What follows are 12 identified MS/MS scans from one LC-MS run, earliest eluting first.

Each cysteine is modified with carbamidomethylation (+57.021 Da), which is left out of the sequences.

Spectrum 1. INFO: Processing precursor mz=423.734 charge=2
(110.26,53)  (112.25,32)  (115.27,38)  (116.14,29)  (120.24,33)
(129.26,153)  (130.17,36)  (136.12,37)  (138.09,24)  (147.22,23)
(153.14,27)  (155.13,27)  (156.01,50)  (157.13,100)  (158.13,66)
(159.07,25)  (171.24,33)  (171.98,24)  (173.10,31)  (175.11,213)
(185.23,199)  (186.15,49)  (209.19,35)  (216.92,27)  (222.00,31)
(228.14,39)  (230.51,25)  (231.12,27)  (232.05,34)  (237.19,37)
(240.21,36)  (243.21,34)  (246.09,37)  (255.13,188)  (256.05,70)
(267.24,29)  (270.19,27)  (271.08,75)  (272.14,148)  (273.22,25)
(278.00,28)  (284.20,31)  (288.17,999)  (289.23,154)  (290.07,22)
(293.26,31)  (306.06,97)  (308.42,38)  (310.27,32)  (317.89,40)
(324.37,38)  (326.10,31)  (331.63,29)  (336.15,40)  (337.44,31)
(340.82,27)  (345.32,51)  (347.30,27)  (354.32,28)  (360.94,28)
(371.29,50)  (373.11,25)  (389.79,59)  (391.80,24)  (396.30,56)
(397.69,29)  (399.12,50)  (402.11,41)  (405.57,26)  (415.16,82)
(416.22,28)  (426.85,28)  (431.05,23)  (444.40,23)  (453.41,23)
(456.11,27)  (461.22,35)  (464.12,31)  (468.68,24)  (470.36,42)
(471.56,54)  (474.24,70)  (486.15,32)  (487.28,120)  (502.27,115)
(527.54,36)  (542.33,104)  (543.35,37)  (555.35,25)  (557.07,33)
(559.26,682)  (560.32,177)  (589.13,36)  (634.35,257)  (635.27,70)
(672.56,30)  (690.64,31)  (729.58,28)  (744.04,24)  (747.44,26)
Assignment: RMGVDIR
Chance of being right: 99%
Marked peaks: y1-H2O = 157.13 | y1 = 175.11 | y2 or b2 = 288.17 | y4 = 502.27 | y5-NH3 or b5-NH3 = 542.33 | y5 = 559.26 | y5+i = 560.32

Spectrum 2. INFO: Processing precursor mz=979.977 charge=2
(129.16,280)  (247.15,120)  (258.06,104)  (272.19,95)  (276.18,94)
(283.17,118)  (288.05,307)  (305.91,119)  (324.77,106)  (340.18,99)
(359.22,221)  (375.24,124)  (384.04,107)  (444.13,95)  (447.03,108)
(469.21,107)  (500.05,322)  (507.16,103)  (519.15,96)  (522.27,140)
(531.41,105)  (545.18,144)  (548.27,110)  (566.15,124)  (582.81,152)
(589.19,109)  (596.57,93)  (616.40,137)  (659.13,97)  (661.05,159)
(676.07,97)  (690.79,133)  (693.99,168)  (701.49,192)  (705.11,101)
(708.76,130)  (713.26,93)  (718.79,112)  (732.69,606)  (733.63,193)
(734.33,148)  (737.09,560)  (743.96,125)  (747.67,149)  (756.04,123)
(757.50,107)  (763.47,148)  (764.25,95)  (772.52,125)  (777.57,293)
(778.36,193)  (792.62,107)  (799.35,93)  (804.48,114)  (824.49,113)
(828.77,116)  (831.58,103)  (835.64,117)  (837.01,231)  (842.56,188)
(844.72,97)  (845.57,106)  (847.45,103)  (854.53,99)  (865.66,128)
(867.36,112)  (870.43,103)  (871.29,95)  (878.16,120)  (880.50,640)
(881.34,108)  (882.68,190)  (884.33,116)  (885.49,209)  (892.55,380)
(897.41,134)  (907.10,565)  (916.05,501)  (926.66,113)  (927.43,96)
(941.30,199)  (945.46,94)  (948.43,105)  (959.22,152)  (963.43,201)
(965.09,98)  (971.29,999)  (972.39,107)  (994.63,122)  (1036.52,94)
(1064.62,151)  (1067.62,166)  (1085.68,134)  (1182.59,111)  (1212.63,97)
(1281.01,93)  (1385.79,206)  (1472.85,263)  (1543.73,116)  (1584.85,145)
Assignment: AKSEASSSFGDDRVFVEK
Chance of being right: 98%
Marked peaks: y1-H2O = 129.16 | y2 = 276.18 | y3 = 375.24 | y4 = 522.27 | y13(2+) = 737.09 | y14(2+) = 772.52 | y6 = 777.57 | y15(2+) = 837.01 | y16(2+) = 880.50 | y7 = 892.55 | b17(2+) = 907.10 | prec-H2O(2+) = 971.29 | y9 = 1064.62 | b11 = 1067.62 | b12 = 1182.59 | y12 = 1385.79 | y13 = 1472.85 | y14 = 1543.73 | b15 = 1584.85

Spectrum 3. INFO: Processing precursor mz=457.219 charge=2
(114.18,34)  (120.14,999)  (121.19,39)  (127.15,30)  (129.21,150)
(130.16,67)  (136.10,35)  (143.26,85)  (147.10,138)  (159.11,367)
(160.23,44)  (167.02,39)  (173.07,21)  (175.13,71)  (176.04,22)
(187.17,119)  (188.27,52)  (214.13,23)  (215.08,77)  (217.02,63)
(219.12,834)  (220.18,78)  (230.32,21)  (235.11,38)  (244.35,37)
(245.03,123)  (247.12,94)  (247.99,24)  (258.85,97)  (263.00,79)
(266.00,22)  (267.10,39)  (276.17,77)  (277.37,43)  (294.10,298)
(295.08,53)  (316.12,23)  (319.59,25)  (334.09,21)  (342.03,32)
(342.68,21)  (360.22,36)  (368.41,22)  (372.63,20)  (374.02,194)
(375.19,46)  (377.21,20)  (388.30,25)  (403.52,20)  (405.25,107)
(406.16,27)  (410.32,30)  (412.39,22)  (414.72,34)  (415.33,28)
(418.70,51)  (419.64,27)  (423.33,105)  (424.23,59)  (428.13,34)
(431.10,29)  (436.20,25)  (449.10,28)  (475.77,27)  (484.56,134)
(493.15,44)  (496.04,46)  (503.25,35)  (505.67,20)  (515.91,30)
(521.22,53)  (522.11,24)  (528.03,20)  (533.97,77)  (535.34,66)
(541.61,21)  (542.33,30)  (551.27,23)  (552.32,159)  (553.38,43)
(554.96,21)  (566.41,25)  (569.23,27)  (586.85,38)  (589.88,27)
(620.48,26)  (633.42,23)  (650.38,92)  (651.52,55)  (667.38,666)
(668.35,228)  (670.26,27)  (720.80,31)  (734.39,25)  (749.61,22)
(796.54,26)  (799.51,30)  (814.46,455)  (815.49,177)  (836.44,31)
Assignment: VFDEEFK
Chance of being right: 99%
Marked peaks: imm. F = 120.14 | y1-H2O = 129.21 | y1 = 147.10 | a2 = 219.12 | b2 = 247.12 | y2 = 294.10 | y3-H2O = 405.25 | y3 = 423.33 | y4 = 552.32 | y4+i = 553.38 | y5-NH3 = 650.38 | y5 = 667.38 | y5+i = 668.35 | y6 = 814.46 | y6+i = 815.49

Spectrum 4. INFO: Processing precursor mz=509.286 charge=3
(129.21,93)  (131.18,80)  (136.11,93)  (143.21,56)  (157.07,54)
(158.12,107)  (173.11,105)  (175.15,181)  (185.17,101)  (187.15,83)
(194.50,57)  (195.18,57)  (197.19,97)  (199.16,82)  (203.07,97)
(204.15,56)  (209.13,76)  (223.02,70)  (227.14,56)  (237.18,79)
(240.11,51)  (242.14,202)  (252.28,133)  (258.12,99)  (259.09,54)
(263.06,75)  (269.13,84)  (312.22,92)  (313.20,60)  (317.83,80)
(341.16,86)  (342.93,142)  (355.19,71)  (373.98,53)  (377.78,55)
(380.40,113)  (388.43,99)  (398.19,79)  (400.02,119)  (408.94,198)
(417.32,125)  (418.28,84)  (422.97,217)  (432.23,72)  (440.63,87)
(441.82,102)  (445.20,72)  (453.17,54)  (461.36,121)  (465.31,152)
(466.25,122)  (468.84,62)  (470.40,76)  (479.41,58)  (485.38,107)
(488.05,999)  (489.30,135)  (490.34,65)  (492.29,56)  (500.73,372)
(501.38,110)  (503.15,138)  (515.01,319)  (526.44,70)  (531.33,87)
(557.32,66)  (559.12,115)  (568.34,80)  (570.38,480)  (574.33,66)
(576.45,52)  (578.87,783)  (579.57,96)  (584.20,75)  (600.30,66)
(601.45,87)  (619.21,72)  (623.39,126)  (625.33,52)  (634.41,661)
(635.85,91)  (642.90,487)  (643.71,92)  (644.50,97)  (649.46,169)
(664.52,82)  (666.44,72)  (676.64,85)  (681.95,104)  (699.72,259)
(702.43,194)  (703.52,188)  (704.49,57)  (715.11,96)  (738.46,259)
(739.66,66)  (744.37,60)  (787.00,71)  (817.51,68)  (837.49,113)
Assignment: GALQQVLVVDDGRR
Chance of being right: 99%
Marked peaks: y1-NH3 = 158.12 | y1 = 175.15 | b3 = 242.14 | y4(2+) = 252.28 | y3 = 388.43 | y7(2+) = 408.94 | y8(2+) = 465.31 | y4 = 503.15 | y9(2+) = 515.01 | y10(2+) = 578.87 | y5-H2O = 600.30 | y11(2+) = 642.90 | b13(2+) = 676.64 | y12(2+) = 699.72

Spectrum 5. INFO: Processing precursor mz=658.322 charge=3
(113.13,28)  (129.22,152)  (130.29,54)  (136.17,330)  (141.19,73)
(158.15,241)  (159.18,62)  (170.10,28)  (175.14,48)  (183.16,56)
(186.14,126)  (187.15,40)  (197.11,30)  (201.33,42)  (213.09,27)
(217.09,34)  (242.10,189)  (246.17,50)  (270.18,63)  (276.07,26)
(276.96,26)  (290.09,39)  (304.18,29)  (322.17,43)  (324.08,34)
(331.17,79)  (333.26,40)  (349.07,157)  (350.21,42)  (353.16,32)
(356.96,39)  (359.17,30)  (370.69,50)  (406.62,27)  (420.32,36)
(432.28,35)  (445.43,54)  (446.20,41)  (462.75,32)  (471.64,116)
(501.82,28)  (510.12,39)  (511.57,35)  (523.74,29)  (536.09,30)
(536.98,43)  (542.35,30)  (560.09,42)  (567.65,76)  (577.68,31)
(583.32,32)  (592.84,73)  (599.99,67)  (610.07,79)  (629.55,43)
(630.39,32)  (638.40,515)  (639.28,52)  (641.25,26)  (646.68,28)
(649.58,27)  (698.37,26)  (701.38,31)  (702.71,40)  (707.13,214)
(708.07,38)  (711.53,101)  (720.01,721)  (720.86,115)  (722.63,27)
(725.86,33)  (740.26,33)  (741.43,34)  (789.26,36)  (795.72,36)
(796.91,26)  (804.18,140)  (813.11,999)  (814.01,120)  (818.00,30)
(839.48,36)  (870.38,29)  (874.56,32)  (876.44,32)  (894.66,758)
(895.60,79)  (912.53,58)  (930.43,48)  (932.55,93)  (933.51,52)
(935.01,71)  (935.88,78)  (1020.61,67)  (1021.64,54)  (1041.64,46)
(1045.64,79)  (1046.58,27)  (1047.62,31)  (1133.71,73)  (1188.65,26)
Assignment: NAYWYGSQLSIEETRR
Chance of being right: 99%
Marked peaks: imm. Y = 136.17 | a2 or y1-NH3 = 158.15 | y1 = 175.14 | b2 = 186.14 | b3 = 349.07 | b3+i = 350.21 | y3 = 432.28 | y11(2+) = 638.40 | b12(2+) = 707.13 | y12(2+) = 720.01 | y13-H2O(2+) or y13-NH3(2+) = 804.18 | y13(2+) = 813.11 | y14(2+) = 894.66

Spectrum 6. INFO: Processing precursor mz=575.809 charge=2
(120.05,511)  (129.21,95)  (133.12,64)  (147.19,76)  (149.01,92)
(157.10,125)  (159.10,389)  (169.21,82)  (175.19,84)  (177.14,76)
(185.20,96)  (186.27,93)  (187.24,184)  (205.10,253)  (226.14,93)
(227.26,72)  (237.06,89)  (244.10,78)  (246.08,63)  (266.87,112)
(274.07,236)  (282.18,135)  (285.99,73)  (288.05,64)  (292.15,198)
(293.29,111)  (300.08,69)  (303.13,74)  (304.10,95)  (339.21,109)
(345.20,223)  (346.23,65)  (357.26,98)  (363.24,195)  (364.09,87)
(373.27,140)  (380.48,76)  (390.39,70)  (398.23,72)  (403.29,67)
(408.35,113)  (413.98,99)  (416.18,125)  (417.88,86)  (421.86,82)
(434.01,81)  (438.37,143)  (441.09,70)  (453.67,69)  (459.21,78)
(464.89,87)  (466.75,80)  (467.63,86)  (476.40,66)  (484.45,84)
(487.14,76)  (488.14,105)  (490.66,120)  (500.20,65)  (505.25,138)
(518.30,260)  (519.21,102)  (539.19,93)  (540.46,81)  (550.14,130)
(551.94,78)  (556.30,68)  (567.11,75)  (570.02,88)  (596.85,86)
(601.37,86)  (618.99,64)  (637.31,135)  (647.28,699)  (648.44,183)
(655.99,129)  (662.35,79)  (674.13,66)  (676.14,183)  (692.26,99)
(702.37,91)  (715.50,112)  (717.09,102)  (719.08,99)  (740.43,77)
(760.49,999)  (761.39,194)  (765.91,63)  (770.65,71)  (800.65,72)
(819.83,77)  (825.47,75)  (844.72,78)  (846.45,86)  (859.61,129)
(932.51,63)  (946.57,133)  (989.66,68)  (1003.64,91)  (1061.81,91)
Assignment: FGSVIEETLR
Chance of being right: 99%
Marked peaks: y1-H2O = 157.10 | y1 = 175.19 | a2 = 177.14 | b2 = 205.10 | b3-H2O = 274.07 | b3 = 292.15 | a4 = 363.24 | b4-H2O = 373.27 | a5 = 476.40 | y4 = 518.30 | y4+i = 519.21 | y5 = 647.28 | y5+i = 648.44 | y6 = 760.49 | y6+i = 761.39 | y7 = 859.61 | y8 = 946.57 | y9 = 1003.64

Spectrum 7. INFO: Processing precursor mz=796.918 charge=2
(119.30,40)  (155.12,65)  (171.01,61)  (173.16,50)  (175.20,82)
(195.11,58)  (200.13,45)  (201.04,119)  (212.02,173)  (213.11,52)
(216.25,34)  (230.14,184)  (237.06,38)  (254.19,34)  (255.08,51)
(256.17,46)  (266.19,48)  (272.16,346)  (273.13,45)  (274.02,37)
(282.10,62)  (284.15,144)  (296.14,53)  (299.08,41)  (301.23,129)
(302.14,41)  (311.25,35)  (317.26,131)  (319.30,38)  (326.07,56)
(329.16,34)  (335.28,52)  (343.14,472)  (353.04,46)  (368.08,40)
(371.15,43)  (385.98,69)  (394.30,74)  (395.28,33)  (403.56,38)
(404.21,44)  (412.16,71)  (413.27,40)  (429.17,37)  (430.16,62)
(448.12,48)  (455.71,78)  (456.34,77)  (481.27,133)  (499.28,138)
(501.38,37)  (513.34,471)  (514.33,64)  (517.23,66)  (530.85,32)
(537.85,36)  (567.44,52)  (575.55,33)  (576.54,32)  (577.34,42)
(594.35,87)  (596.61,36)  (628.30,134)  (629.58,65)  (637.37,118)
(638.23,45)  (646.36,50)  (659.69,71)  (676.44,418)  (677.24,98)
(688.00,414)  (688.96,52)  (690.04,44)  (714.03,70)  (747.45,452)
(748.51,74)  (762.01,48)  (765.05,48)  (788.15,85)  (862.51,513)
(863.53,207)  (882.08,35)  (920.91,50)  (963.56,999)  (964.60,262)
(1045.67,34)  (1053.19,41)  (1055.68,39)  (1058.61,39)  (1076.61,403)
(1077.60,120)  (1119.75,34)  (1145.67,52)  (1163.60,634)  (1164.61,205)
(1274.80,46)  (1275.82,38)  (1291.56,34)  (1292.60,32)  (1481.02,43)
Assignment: LSTQSLTDAYGLAPR
Chance of being right: 99%
Marked peaks: a2 = 173.16 | y1 = 175.20 | b2 = 201.04 | y2-H2O = 254.19 | y2-NH3 = 255.08 | y2 = 272.16 | b3-H2O = 284.15 | y3 = 343.14 | b4-H2O = 412.16 | b4 = 430.16 | y4 = 456.34 | b5-H2O = 499.28 | y5 = 513.34 | y5+i = 514.33 | b5 = 517.23 | y12-H2O(2+) = 637.37 | y12(2+) = 646.36 | y6 = 676.44 | y13-H2O(2+) = 688.00 | y7 = 747.45 | y7+i = 748.51 | prec-H2O(2+) = 788.15 | y8 = 862.51 | y8+i = 863.53 | y9 = 963.56 | y9+i = 964.60 | y10-H2O = 1058.61 | y10 = 1076.61 | y10+i = 1077.60 | y11-H2O = 1145.67 | y11 = 1163.60 | y11+i = 1164.61

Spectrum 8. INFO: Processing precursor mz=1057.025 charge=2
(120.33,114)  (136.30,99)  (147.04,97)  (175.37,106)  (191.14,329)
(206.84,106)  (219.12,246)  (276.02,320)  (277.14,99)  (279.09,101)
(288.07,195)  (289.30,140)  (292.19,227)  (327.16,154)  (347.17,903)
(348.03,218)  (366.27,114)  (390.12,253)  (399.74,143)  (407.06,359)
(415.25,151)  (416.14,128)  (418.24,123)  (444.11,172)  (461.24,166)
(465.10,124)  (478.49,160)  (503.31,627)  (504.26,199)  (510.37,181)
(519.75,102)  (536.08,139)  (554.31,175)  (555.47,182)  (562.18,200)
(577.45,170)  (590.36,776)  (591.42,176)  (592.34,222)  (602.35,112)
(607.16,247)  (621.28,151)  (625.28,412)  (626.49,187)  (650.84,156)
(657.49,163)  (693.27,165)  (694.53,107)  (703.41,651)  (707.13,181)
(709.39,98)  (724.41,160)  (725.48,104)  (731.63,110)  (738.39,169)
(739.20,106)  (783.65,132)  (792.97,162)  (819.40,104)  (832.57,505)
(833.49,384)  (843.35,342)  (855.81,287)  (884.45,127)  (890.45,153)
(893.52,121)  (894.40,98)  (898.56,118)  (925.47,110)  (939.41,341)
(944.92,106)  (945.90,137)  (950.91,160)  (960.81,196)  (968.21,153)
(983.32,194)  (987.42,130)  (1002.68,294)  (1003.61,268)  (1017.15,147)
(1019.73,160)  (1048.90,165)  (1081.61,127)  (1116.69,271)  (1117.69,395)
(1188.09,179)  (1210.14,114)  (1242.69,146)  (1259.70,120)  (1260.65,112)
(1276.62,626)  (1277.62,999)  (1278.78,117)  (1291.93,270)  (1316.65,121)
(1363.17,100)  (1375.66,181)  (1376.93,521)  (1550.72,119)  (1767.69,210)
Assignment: AFQYDIVCNGIELSSGAIR
Chance of being right: 99%
Marked peaks: a2 = 191.14 | b2 = 219.12 | b3 = 347.17 | y5 = 503.31 | y5+i = 504.26 | b4 = 510.37 | y6 = 590.36 | y6+i = 591.42 | b5 = 625.28 | y7 = 703.41 | b6 = 738.39 | b7-H2O = 819.40 | y8 = 832.57 | y10 = 1002.68 | y11 = 1116.69 | y12 = 1276.62 | y13 = 1375.66

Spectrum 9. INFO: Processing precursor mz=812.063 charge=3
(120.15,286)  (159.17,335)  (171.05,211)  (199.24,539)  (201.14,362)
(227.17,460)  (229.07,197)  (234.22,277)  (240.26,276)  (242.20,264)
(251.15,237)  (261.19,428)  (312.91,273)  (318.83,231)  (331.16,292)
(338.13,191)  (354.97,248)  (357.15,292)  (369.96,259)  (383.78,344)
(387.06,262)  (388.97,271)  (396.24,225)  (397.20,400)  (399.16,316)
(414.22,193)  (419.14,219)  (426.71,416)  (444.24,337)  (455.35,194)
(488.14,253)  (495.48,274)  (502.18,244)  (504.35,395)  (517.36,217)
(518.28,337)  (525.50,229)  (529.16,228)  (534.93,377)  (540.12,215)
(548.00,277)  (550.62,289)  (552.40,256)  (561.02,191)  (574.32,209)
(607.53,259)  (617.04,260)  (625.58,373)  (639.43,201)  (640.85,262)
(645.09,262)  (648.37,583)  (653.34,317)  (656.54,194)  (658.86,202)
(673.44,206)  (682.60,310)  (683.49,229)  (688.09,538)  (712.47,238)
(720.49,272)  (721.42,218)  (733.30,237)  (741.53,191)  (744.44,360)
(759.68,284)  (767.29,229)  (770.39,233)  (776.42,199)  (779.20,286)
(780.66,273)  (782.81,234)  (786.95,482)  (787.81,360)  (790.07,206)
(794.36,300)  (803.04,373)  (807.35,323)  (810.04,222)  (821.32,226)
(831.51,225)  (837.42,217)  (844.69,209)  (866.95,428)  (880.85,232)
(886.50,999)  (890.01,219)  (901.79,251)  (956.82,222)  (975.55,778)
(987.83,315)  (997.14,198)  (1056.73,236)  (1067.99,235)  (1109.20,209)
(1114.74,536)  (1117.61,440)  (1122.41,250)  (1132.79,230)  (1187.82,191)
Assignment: SYPGVEGLNVAVMGCIVNGPGESK
Chance of being right: 90%
Marked peaks: y2 = 234.22 | b2 = 251.15 | b4-H2O = 387.06 | b5 = 504.35 | y5 = 517.36 | y6 = 574.32 | y7 or b14(2+) = 688.09 | y11 = 1117.61

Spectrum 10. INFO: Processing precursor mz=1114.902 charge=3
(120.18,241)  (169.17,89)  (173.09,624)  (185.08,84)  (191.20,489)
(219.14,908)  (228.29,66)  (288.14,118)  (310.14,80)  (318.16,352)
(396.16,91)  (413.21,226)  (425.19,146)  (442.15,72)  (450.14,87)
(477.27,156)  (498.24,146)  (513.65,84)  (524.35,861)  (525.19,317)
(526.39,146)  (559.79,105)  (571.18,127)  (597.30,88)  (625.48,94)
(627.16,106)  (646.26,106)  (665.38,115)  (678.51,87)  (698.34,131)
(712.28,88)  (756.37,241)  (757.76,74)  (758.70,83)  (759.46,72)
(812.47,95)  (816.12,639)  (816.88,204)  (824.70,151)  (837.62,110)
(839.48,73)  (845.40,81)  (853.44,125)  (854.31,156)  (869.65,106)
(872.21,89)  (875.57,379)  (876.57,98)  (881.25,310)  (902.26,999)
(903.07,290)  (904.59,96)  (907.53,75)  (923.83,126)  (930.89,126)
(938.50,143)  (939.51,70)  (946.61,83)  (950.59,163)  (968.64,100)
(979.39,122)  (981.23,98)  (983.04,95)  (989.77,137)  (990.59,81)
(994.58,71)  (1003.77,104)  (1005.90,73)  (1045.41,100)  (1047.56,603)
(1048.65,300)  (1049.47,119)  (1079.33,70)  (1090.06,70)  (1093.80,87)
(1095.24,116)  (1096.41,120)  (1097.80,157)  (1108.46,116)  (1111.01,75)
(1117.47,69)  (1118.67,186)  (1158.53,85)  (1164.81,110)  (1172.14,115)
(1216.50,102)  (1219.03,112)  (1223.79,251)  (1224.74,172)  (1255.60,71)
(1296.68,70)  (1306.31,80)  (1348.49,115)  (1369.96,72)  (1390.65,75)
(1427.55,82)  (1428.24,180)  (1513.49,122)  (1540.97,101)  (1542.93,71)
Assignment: AFVPSLDIAGGKVVADPPDDLFAPPGPKPADDPG
Chance of being right: 90%
Marked peaks: imm. F = 120.18 | y2 = 173.09 | a2 = 191.20 | b2 = 219.14 | y3 = 288.14 | b3 = 318.16 | y11(2+) = 524.35 | y12(2+) = 559.79 | y6 = 571.18 | b6-H2O = 597.30 | y9 = 853.44 | y18(2+) = 902.26 | y10 or y19-H2O(2+) = 950.59 | b30(3+) = 981.23 | b20(2+) = 983.04 | y11 = 1047.56 | y11+i = 1048.65 | b33(3+) = 1090.06 | y12 = 1118.67 | b13 = 1255.60 | y31(2+) = 1513.49 | b16 = 1540.97

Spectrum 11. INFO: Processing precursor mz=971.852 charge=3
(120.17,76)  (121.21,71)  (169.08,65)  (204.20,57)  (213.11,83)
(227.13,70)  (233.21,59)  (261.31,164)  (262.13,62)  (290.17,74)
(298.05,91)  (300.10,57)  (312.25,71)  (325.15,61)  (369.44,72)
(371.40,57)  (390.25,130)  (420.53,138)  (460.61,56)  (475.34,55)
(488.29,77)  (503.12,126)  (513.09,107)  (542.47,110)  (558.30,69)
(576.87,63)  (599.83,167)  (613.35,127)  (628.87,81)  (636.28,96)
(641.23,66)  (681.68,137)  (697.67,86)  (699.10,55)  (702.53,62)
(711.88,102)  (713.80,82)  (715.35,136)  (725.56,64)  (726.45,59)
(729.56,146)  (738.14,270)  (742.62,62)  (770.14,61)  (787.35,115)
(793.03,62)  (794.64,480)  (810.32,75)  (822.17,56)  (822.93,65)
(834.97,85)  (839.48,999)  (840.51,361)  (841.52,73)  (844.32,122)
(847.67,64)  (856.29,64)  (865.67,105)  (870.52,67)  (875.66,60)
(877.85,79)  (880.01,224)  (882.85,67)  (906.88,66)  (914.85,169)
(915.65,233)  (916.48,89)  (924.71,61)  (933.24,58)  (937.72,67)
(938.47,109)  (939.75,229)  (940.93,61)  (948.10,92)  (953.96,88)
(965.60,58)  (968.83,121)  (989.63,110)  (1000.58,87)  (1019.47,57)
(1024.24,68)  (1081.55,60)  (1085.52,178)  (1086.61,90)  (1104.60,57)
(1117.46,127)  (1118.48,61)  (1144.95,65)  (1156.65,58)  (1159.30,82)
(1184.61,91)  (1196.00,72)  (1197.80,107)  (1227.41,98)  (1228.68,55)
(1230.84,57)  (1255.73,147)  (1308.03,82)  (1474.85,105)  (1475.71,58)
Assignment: LFEIPSRTEATDNIVAAFVPEAPVAAGK
Chance of being right: 99%
Marked peaks: imm. F = 120.17 | y2 = 204.20 | a2 = 233.21 | b2 = 261.31 | b3 = 390.25 | y9(2+) = 420.53 | b4 = 503.12 | y6 = 542.47 | y7 = 613.35 | b13(2+) = 738.14 | y8 = 742.62 | b14(2+) = 794.64 | y17(2+) or b15-H2O(2+) = 834.97 | y9 = 839.48 | y9+i = 840.51 | b15(2+) = 844.32 | b17(2+) = 914.85 | y10 = 938.47 | y11 = 1085.52 | y12 = 1156.65 | b11-NH3 = 1228.68 | b13 = 1474.85 | b13+i = 1475.71

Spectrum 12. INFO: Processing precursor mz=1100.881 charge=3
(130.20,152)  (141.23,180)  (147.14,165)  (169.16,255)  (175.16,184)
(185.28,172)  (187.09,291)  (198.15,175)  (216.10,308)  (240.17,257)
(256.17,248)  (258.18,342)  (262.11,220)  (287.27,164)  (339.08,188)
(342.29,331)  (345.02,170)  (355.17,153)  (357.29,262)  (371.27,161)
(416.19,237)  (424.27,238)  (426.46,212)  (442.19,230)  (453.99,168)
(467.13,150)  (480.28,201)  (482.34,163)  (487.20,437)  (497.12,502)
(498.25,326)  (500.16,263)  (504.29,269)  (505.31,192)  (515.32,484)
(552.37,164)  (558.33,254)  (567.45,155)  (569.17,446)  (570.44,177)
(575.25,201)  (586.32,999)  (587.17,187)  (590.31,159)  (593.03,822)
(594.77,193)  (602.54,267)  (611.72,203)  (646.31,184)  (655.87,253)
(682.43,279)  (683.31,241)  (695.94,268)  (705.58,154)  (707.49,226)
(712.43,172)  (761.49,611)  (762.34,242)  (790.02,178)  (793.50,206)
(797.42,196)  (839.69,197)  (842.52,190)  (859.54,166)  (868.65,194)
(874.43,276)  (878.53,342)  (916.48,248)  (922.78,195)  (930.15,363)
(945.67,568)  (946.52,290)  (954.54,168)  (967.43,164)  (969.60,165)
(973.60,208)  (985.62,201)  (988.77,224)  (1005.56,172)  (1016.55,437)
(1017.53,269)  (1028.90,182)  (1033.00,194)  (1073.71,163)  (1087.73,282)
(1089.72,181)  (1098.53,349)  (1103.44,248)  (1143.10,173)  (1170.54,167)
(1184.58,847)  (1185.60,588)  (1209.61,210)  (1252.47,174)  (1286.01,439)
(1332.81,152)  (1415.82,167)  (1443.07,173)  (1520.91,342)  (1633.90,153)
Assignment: ASQEVAPDFASVEIGVETGGATPAAALDAASQAAK
Chance of being right: 99%
Marked peaks: y1-NH3 = 130.20 | b2-H2O = 141.23 | y1 = 147.14 | b3 = 287.27 | b7(2+) = 342.29 | b4 = 416.19 | y5 = 504.29 | b5 = 515.32 | y6-NH3 or a6 = 558.33 | y6 = 575.25 | b6 = 586.32 | b6+i = 587.17 | y13(2+) = 593.03 | y7 = 646.31 | y16(2+) = 707.49 | y8 = 761.49 | y8+i = 762.34 | y9 = 874.43 | y10 = 945.67 | y10+i = 946.52 | y22(2+) = 985.62 | y11 or b10 = 1016.55 | y12 = 1087.73 | b23-H2O(2+) = 1098.53 | b11 = 1103.44 | b24(2+) or y25(2+) = 1143.10 | y13 = 1184.58 | y13+i = 1185.60 | y27(2+) = 1252.47 | y14 = 1286.01 | b31(2+) or y31(2+) = 1443.07

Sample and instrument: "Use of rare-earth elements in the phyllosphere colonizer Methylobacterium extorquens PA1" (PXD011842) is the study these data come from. Sample from Methylorubrum extorquens PA1. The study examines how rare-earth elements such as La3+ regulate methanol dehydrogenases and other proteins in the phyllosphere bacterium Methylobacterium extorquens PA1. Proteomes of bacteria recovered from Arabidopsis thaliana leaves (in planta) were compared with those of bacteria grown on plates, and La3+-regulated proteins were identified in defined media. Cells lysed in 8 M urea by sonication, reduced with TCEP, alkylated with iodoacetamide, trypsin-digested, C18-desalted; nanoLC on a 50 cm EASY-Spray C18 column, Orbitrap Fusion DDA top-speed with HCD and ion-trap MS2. Recorded for this sample: strain: PA1; material: bacterial cells. Enzyme: trypsin. Acquisition details: instrument Orbitrap Fusion, fragmentation HCD. The fragment scans are low resolution (about ±0.5 m/z).